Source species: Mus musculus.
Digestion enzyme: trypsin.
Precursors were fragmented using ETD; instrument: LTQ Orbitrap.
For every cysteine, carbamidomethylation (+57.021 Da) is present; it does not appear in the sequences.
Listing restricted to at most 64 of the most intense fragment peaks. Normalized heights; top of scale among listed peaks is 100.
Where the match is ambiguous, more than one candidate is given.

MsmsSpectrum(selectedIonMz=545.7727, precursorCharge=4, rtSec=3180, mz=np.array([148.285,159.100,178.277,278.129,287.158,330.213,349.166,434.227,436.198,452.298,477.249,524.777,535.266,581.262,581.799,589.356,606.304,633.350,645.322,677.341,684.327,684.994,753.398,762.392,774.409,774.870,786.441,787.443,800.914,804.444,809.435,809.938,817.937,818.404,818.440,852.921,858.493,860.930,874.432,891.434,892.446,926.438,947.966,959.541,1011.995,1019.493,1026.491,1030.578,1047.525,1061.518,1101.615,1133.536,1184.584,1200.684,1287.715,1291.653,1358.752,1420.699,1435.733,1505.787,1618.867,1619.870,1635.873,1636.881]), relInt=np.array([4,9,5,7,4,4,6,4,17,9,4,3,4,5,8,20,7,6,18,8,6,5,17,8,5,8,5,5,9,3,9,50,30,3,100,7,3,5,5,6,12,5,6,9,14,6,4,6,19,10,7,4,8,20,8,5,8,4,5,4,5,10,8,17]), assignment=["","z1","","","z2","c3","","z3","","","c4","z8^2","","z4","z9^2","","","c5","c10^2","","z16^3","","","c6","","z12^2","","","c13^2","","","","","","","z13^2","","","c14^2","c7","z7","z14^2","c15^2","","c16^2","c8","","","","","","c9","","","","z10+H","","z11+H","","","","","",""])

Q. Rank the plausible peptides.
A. LQAM[Oxidation]REEQNRTPLM[Oxidation]FQR
Reliability: near certain
Not ruled out: none

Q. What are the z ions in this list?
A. z1, z2, z3, z4, z7, z8, z9, z12, z13, z14 and z16.

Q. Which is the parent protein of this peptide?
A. Voltage-dependent P/Q-type calcium channel subunit alpha-1A (Cacna1a, P97445), residues 1925 to 1941.